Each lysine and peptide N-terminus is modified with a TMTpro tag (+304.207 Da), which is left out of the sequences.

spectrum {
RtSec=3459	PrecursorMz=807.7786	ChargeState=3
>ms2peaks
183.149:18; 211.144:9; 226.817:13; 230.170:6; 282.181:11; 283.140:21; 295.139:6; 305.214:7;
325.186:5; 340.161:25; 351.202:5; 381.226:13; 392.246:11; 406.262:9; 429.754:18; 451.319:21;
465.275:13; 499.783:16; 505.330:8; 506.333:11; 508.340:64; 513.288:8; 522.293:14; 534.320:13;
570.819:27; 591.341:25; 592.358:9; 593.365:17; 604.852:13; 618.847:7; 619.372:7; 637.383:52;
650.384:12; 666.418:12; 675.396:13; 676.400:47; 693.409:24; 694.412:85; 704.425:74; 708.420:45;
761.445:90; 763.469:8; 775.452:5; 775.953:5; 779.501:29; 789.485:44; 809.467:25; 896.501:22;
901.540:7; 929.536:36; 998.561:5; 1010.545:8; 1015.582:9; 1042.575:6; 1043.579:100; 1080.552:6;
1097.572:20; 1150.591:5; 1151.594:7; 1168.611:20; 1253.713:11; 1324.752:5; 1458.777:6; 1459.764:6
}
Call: TQGLGPANPIASNSTAEGK
Chance of being right: 0.99
Precursor error: -0.7 ppm
Bonds covered: 16 of 18
Observed mass: 2420.314 Da
Peak identities: 1043.579 b8 | 761.445 b5 | 704.425 b4 | 508.340 y2 | 637.383 y3 | 708.420 y4 | 929.536 b7 | 340.161 int GPAN | 591.341 b3 | 809.467 y5 | 896.501 y6 | 451.319 y1 | 283.140 int PAN | 1097.572 y8 | 1168.611 y9 | 183.149 int PI-CO | 534.320 b2 | 282.181 int PIA | 1253.713 b10 | 1015.582 a8 | 406.262 b1 | 211.144 int PI | 1010.545 y7 | 305.214 intact tag | 619.372 y3-H2O | 901.540 a7 | 1151.594 y9-NH3 | 1080.552 y8-NH3 | 325.186 int NPI | 1324.752 b11 | 1150.591 y9-H2O

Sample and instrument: Protease: trypsin. The experiment used Orbitrap Fusion Lumos as its mass spectrometer.